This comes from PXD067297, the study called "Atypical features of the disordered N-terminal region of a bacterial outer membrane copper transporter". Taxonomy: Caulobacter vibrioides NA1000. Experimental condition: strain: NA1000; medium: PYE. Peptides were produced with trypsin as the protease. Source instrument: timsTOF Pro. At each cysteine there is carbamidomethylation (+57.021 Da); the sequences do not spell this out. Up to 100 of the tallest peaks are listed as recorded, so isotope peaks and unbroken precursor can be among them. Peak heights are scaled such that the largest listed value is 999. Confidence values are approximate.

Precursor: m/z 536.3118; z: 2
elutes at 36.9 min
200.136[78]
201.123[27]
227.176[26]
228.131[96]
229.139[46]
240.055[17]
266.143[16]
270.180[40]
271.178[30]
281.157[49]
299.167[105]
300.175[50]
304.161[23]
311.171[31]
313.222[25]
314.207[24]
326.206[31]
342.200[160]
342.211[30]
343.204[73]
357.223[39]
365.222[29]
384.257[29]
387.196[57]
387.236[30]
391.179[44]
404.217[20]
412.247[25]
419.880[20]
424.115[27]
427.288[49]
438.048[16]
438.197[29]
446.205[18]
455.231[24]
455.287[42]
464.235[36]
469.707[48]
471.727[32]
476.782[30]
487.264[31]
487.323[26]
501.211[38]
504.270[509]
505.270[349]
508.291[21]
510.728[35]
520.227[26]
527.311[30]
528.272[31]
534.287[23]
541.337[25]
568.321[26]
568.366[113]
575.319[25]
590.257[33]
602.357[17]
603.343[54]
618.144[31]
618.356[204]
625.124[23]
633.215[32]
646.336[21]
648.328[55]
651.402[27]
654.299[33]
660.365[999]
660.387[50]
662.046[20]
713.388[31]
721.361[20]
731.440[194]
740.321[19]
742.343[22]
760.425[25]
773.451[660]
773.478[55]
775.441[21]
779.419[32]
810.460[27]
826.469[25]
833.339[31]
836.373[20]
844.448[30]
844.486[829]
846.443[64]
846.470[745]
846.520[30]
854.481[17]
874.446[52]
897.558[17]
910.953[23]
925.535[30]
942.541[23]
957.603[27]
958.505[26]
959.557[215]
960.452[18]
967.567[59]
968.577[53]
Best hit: NLAIGVLSER (confidence 99%)
Chemical formula: C46H82N14O15 | Monoisotopic mass: 1070.6084 Da | Precursor error: +0.6 ppm | Bond coverage: 6 of 9 | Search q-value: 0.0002
Annotated peaks: 304.161 (y2), 504.270 (y4), 603.343 (y5), 660.365 (y6), 773.451 (y7), 387.236 (y7++), 844.486 (y8), 228.131 (b2), 299.167 (b3), 412.247 (b4), 826.469 (y8-H2O), 281.157 (b3-H2O), 200.136 (a2), 271.178 (a3), 384.257 (a4), 527.311 (parent-H2O++), 201.123 (internal LS), 270.180 (internal IGV)
Likely also present: ILDLITTQR (2+), giving 227.176 (b2), 342.200 (b3), 455.287 (b4), 505.270 (y4), 568.366 (b5), 618.356 (y5), 731.440 (y6)